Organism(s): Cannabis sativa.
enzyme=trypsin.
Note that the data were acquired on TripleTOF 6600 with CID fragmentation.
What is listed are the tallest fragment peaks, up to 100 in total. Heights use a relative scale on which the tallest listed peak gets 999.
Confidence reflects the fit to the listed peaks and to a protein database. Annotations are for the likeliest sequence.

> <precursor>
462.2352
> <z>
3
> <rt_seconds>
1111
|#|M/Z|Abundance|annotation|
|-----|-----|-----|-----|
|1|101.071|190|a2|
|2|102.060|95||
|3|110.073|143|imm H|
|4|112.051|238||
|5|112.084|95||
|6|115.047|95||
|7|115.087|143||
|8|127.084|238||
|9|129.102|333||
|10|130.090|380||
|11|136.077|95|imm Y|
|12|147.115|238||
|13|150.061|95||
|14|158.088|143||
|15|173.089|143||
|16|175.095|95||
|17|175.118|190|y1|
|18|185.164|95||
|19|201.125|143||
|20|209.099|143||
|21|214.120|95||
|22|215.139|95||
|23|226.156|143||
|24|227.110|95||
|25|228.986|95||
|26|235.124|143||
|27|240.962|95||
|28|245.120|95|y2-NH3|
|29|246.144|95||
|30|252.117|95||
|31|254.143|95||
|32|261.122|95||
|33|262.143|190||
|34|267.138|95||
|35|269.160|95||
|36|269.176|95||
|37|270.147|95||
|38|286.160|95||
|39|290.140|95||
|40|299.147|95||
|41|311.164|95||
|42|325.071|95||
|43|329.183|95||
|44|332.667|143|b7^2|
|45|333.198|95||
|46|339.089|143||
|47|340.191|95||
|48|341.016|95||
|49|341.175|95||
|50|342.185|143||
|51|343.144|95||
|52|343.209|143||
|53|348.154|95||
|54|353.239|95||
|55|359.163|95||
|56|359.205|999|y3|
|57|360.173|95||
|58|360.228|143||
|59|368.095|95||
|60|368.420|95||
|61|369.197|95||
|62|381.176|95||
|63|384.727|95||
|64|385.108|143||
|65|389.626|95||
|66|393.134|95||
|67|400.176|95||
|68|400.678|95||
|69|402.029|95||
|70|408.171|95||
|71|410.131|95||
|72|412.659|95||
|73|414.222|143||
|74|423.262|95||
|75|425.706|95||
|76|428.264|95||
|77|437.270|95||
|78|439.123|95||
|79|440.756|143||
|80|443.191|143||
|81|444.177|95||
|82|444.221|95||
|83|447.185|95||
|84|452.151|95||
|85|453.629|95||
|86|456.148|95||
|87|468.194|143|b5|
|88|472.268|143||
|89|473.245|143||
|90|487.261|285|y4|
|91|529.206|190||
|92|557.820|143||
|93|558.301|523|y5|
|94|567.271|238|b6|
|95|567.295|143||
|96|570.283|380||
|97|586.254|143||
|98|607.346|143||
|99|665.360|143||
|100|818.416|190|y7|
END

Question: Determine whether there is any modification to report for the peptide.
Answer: No, nothing to report.

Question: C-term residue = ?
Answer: Arginine, R.

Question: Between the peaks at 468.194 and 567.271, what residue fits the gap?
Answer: Measured gap 99.077 versus residue mass 99.068: a match to valine (V).

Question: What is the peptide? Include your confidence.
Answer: GAAHMVPYAQPSR
Assignment confidence: secure, 99%

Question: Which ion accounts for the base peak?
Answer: At m/z 359.205: y3, corresponding to the last 3 residues (PSR), charge 1+.

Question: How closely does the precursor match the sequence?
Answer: By calculation the m/z is 462.2312, which means an error of +8.7 ppm.

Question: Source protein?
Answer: Carboxypeptidase (G4B88_011651, A0A7J6FRW9), residues 433 to 445.

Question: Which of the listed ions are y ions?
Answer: y1, y3, y4, y5 and y7.